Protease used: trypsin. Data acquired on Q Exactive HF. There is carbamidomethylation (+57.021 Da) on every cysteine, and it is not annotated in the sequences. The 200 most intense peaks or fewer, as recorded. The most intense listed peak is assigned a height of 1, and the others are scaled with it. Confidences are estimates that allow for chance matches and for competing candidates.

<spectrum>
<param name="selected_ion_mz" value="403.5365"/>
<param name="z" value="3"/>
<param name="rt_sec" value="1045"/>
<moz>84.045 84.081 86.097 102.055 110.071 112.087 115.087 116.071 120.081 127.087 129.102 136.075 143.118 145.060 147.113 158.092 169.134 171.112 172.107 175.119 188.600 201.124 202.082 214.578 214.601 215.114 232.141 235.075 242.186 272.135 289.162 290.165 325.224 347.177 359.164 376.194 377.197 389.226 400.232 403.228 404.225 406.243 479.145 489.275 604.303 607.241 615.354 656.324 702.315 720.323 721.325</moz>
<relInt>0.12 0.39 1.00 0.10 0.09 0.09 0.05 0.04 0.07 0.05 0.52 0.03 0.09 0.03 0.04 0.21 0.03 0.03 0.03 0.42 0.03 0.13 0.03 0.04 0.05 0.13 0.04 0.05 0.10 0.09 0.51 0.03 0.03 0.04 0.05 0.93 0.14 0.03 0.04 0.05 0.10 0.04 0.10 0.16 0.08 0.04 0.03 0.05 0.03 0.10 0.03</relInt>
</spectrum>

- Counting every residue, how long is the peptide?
  11 residues long.

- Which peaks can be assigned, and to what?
  175.119 (y1 +R); 232.141 (y2 +G); 289.162 (y3 +G); 376.194 (y4 +S); 188.600 (y4^2+); 489.275 (y5 +L); 604.303 (y6 +D); 242.186 (b2 +LK); 389.226 (b3 +M[Oxidation]); 720.323 (b6 +SED); 158.092 (y1-17); 215.114 (y2-17); 272.135 (y3-17); 359.164 (y4-17); 325.224 (b3-64); 656.324 (b6-64); 702.315 (b6-18); 145.060 (internal-SG); 201.124 (internal-LS); 202.082 (internal-SGG); 235.075 (internal-M[Oxidation]S); 479.145 (internal-M[Oxidation]SED); 84.045 (immonium E-18); 84.081 (immonium K-17); 86.097 (immonium L/I); 102.055 (immonium E); 112.087 (immonium R-17); 290.165 (y3 isotope); 377.197 (y4 isotope); 721.325 (b6 isotope)

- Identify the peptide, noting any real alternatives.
  LKM[Oxidation]SEDLSGGR (confidence 98%)

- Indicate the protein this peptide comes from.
  Actin-related protein 3 (DPMN_061012, A0A9D4C722), residues 347 to 357.

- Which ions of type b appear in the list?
  b2, b3 and b6.

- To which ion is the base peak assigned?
  m/z: 86.097 | Ion: immonium L/I | Description: the immonium ion of leucine or isoleucine